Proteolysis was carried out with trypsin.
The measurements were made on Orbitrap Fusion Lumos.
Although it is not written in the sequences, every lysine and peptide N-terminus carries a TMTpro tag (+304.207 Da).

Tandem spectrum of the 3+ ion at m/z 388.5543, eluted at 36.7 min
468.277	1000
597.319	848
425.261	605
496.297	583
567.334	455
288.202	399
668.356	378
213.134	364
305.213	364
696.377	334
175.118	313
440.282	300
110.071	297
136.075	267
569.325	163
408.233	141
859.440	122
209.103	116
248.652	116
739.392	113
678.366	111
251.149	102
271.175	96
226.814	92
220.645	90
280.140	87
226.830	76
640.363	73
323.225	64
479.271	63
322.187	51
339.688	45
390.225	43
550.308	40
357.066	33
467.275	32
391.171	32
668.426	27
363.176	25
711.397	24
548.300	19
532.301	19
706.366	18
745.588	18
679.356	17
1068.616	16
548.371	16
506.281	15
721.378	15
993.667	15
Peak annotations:
mz,ion
110.071,immonium H
136.075,immonium Y
175.118,y1
209.103,internal AH
213.134,y3(2+)
248.652,y4(2+)
251.149,internal HL
271.175,y2-NH3
280.140,internal AAH
288.202,y2
305.213,cleaved tag
322.187,internal AHL
339.688,y6-H2O(2+)
408.233,y3-NH3
425.261,y3
440.282,a1
468.277,b1
479.271,y4-NH3
496.297,y4
550.308,y5-NH3
567.334,y5
569.325,a2
597.319,b2
640.363,a3
668.356,b3
678.366,y6-H2O
679.356,y6-NH3
696.377,y6
711.397,a4
721.378,b4-H2O
739.392,b4
Putative peptide: YEAAHLR (confidence 0.99)
Molecular formula: C46[13C]7H83N13[15N]2O14 | Theoretical neutral mass: 1162.6419 Da | Cleavages seen: 6 of 6 | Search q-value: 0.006 | Source protein: ABC-type Dipeptide transport protein, periplasmic (dppA, Q6MQU9) | Residues: 126-132 | Neutral mass: 1162.641 Da